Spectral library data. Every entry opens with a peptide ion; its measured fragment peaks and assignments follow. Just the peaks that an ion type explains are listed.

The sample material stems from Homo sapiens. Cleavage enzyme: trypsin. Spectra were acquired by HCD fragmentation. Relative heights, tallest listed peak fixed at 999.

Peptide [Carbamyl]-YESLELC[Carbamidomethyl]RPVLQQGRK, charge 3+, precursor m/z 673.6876
147.1127 92 y1
179.0815 484 a1
207.0765 301 b1
336.1194 131 b2
405.1403 206 b3-H2O
423.1481 57 b3
518.2252 90 b4-H2O
621.3494 243 y10^2
677.8918 396 y11^2
729.4298 56 y6
733.9057 78 y12-NH3^2
742.4117 749 y12^2
798.9551 336 y13^2
833.4699 71 y14-H2O^2
833.9542 108 y14-NH3^2
842.4711 999 y14^2
897.9858 124 y15-H2O^2
906.9919 509 y15^2
P(correct): 99%

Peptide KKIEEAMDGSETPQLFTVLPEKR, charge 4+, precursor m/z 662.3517
101.0714 73 immonium Q
102.0554 130 immonium E
104.0533 299 immonium M
120.0811 350 immonium F
129.1023 174 b2^2
175.1190 168 y1
215.1390 122 int(IE-CO)
217.0816 74 int(SE)
226.1184 371 int(PQ)
243.1329 130 int(IE)
247.0747 98 int(MD)
265.1581 117 y4^2
303.2136 252 y2
339.2027 156 int(PQL)
415.7262 68 b7^2
443.2632 217 y11^3
473.2378 199 b8^2
476.9450 79 y12^3
529.3096 755 y4
600.7844 76 b11-H2O^2
609.7864 77 b11^2
628.3712 79 b5
642.3945 300 y5
651.3036 80 b12-H2O^2
660.3122 147 b12^2
664.3901 999 y11^2
699.4058 286 b6
714.9140 420 y12^2
741.4637 179 y6
770.4281 75 y13-H2O^2
772.8669 81 b14^2
773.3677 115 b14^2 iso1
779.4351 145 y13^2
822.9517 102 y14^2
823.4545 123 y14^2 iso1
829.4089 88 b15^2
830.4400 155 b7
842.5113 373 y7
851.4610 274 y15^2
899.9721 90 y16-H2O^2
908.9757 292 y16^2
945.4686 112 b8
989.5785 327 y8
1002.4944 74 b9
1102.6616 194 y9
1327.7727 117 y11
P(correct): 99%

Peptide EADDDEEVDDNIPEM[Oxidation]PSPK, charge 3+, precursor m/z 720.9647
102.0553 63 a1
129.1024 68 y1-H2O
173.0922 56 a2
183.0765 58 b2-H2O
199.1077 57 int(PE-CO)
203.0665 38 int(DD-CO)
215.1029 36 int(VD)
226.1548 37 y2-H2O
227.1026 105 int(PE)
229.1184 31 int(EV)
230.0772 70 int(DN)
231.0612 118 int(DD)
244.1656 175 y2
245.0768 75 int(DE)
259.0924 80 int(EE)
298.1031 62 b3-H2O
330.1295 34 int(VDD)
331.1975 34 y3
345.1043 96 int(DDN)
346.0881 69 int(DDD)
360.1031 35 int(DDE)
369.1948 119 y7-CH4SO^2
374.1191 70 int(DEE)
374.1381 137 int(PEM[Oxidation])
401.1942 286 y7^2
410.2401 68 y4-H2O
413.1304 55 b4-H2O
417.1245 37 int(ADDD)
428.2504 220 y4
444.1717 34 int(VDDN)
458.1880 37 int(DDNI)
475.1300 39 int(DDDE)
489.1460 36 int(DDEE)
511.2880 132 y5-CH4SO
528.1578 129 b5-H2O
546.1676 61 b5
558.2231 56 int(PEM[Oxidation]PS)
575.2871 99 y5
640.3314 61 y6-CH4SO
657.2003 122 b6-H2O
675.2115 72 b6
704.3284 97 y6
737.3833 847 y7-CH4SO
786.2426 77 b7-H2O
801.3815 999 y7
804.2535 129 b7
903.3223 55 b8
1133.3773 37 b10
1247.4153 38 b11
P(correct): 99%